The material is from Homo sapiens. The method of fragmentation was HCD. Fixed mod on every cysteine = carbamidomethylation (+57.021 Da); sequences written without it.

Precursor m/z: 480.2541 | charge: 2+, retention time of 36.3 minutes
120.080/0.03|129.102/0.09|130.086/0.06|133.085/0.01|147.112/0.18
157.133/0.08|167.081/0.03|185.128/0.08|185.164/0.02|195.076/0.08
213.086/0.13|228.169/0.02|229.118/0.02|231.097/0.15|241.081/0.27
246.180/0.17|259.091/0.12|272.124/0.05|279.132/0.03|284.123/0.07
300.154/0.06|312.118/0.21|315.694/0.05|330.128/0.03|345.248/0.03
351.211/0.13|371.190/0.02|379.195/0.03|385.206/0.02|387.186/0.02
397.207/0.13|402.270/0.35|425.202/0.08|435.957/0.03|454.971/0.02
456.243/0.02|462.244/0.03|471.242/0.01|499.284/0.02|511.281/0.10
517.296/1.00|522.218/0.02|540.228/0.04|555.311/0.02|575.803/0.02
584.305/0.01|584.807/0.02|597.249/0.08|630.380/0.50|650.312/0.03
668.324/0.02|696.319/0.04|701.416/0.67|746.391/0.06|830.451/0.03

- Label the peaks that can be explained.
  147.112 = y1 | 246.180 = y2 | 345.248 = y3 | 402.270 = y4 | 517.296 = y5 | 630.380 = y6 | 315.694 = y6++ | 701.416 = y7 | 351.211 = y7++ | 830.451 = y8 | 259.091 = b2 | 330.128 = b3 | 129.102 = y1-H2O | 130.086 = y1-NH3 | 228.169 = y2-H2O | 499.284 = y5-H2O | 241.081 = b2-H2O | 312.118 = b3-H2O | 425.202 = b4-H2O | 540.228 = b5-H2O | 597.249 = b6-H2O | 696.319 = b7-H2O | 231.097 = a2 | 157.133 = internal AL-CO | 185.128 = internal AL | 229.118 = internal LD | 272.124 = internal DGV | 300.154 = internal ALD | 371.190 = internal DGVV | 385.206 = internal LDGV

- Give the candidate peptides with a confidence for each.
  EEALDGVVK
Confidence in the match: 99%